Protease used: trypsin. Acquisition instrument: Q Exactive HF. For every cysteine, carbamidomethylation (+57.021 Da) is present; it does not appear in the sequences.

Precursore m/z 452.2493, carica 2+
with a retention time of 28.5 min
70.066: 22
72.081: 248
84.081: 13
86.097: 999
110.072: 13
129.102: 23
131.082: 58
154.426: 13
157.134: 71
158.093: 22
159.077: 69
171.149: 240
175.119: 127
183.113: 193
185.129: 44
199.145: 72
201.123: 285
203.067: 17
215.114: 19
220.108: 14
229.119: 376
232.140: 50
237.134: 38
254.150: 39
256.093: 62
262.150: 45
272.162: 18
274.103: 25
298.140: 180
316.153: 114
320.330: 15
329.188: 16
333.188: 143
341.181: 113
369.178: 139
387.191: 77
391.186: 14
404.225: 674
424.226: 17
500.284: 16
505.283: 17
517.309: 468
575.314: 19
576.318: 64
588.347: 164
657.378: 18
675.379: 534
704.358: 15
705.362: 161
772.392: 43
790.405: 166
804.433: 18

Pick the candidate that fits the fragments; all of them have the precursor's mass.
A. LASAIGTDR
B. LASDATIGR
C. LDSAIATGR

Candidate C. Count the b and y ions that match: 5 for A, 7 for B and 11 for C.

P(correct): 0.99
Explained peaks:
ion	m/z
immonium L/I	86.097
internal SA-CO	131.082
internal AI-CO	157.134
y1-NH3	158.093
internal SA	159.077
y1	175.119
internal AI	185.129
a2	201.123
internal DS	203.067
y2-NH3	215.114
b2	229.119
y2	232.140
internal SAI-H2O	254.150
internal DSA-H2O	256.093
internal SAI	272.162
internal DSA	274.103
b3-H2O	298.140
b3	316.153
y7-H2O^2	329.188
y3	333.188
b4-H2O	369.178
b4	387.191
y4	404.225
y5-NH3	500.284
y5	517.309
y6	588.347
y7	675.379
y8-H2O	772.392
y8	790.405